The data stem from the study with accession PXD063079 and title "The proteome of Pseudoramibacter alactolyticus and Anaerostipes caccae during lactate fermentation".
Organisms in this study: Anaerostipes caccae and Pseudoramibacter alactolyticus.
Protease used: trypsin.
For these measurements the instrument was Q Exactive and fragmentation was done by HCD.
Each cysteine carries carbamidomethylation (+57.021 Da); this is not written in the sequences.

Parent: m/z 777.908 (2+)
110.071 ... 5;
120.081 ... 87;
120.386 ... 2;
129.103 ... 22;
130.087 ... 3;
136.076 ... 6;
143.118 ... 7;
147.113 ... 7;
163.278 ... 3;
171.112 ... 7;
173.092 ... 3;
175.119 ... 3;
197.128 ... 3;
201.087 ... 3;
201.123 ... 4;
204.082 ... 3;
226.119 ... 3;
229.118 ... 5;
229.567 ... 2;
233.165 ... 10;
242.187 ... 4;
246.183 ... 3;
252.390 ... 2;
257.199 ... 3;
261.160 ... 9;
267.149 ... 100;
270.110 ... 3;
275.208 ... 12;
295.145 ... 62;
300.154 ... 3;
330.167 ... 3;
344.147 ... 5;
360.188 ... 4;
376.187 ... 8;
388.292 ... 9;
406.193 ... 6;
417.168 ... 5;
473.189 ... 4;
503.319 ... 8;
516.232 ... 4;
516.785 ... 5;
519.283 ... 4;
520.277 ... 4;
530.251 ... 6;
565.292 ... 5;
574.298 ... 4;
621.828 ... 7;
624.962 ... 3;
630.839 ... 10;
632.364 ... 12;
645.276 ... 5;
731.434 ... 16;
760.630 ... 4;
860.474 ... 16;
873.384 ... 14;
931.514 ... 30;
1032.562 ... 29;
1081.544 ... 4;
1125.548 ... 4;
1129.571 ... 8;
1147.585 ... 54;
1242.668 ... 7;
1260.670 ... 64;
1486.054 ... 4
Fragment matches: [(147.113, "y1"), (275.208, "y2"), (388.292, "y3"), (503.319, "y4"), (632.364, "y5"), (731.434, "y6"), (860.474, "y7"), (931.514, "y8"), (1032.562, "y9"), (516.785, "y9²⁺"), (1147.585, "y10"), (574.298, "y10²⁺"), (1260.670, "y11"), (630.839, "y11²⁺"), (295.145, "b2"), (129.103, "y1-H2O"), (130.087, "y1-NH3"), (257.199, "y2-H2O"), (1129.571, "y10-H2O"), (565.292, "y10-H2O²⁺"), (1242.668, "y11-H2O"), (621.828, "y11-H2O²⁺"), (267.149, "a2"), (173.092, "int TA"), (201.087, "int AE"), (201.123, "int LD-CO"), (229.118, "int LD"), (233.165, "int FL-CO"), (242.187, "int IK"), (261.160, "int FL"), (300.154, "int AEV"), (330.167, "int LDT"), (344.147, "int VED"), (376.187, "int FLD"), (473.189, "int EVED"), (120.081, "immonium F")]
Match: FFLDTAEVEDIKK
ID confidence: 99%
Alternative assignments: n/a
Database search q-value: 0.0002; Protein's organism: Anaerostipes caccae; Measured neutral mass: 1553.801 Da; Order not fixed by the main ion series: none